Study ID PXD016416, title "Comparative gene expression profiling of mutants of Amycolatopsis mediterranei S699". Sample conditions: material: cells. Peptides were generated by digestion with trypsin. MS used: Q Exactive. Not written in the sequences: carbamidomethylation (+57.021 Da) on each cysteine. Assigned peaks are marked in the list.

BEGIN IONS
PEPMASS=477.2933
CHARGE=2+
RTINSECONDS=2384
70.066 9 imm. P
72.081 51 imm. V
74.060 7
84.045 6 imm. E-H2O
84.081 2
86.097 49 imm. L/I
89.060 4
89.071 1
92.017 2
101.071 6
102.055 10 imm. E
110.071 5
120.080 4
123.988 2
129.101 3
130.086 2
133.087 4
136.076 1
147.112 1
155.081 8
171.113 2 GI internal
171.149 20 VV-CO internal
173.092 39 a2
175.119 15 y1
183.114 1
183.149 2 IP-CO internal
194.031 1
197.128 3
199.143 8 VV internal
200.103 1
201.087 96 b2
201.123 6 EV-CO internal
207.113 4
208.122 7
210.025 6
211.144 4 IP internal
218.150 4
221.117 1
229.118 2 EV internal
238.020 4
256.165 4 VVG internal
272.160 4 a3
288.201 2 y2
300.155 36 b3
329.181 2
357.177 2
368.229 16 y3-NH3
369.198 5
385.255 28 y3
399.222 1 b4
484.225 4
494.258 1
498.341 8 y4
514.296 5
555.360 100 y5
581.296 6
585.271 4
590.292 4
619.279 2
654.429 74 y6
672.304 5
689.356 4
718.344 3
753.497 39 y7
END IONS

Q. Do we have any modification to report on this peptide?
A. No.

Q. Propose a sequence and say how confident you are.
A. {"AEVVGIPLR": 0.99}